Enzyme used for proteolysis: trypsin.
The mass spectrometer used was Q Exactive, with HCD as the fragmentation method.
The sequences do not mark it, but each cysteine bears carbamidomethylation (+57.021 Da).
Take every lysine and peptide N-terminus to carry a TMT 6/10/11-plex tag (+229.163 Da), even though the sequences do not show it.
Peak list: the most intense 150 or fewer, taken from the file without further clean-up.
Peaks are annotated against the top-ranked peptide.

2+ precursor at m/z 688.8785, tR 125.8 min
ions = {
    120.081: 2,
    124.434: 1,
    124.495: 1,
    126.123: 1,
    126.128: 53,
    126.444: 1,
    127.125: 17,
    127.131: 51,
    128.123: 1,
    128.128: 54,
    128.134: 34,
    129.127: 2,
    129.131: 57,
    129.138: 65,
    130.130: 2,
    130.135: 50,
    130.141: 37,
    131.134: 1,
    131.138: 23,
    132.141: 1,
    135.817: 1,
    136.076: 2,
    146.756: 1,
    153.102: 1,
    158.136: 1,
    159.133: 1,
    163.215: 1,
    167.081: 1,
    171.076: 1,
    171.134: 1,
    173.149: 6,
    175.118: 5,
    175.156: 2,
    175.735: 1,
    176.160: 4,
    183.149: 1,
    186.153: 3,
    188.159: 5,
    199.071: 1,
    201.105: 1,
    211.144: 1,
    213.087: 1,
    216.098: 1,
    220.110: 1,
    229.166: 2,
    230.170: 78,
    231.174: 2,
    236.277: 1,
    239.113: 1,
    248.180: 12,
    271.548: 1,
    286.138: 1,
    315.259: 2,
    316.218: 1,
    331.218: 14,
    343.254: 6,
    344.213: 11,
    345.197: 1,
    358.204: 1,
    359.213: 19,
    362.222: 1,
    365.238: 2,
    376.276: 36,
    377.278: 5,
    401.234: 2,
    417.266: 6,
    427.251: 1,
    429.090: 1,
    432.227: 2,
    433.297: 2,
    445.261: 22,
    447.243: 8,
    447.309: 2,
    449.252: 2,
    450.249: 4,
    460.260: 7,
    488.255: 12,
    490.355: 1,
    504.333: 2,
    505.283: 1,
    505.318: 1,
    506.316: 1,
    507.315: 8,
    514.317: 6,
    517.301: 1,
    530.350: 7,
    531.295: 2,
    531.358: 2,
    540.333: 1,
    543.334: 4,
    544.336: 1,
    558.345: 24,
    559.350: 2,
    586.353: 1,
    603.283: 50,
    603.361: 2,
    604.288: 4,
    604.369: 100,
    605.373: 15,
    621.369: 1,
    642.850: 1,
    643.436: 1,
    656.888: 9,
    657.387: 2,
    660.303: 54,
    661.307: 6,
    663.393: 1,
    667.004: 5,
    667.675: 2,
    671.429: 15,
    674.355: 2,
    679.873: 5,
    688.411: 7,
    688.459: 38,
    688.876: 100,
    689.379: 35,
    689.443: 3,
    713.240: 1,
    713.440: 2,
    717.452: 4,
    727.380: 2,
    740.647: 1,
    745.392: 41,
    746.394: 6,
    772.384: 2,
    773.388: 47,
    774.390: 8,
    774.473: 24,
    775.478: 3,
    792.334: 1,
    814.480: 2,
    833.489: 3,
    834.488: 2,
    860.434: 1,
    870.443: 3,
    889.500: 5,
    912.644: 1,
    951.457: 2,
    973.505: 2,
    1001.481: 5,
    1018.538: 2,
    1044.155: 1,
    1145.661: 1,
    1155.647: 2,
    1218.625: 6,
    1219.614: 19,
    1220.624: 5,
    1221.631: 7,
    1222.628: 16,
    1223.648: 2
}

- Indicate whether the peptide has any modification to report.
  Yes. To be listed: deamidation on N3.

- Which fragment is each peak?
  - reporter, 126.12
- reporter, 126.13
- reporter, 127.13
- reporter, 127.13
- reporter, 128.12
- reporter, 128.13
- reporter, 128.13
- reporter, 129.13
- reporter, 129.13
- reporter, 129.14
- reporter, 130.13
- reporter, 130.14
- reporter, 130.14
- reporter, 131.13
- reporter, 131.14
- reporter iso1, 132.14
- internal-IP-CO, 183.15
- internal-IP, 211.14
- cleaved tag, 230.17
- cleaved tag iso1, 231.17
- internal-N(+0.98)GI, 286.14
- a1, 331.22
- b1, 359.21
- y1, 376.28
- y1 iso1, 377.28
- a2, 460.26
- b2, 488.26
- y2, 507.32
- b3, 603.28
- b3 iso1, 604.29
- y3, 604.37
- y3 iso1, 605.37
- b4, 660.30
- b4 iso1, 661.31
- prec-H2O++, 679.87
- prec++, 688.88
- prec++ iso1, 689.38
- y4, 717.45
- a5, 745.39
- a5 iso1, 746.39
- b5, 773.39
- b5 iso1, 774.39
- y5, 774.47
- y5 iso1, 775.48
- b6, 870.44
- y6, 889.50
- b7, 1001.48
- y7, 1018.54

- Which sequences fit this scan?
  EEN(+0.98)GIPMK
Assignment confidence: 99%

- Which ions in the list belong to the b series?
  b1, b2, b3, b4, b5, b6 and b7.

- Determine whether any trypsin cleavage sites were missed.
  No missed cleavages.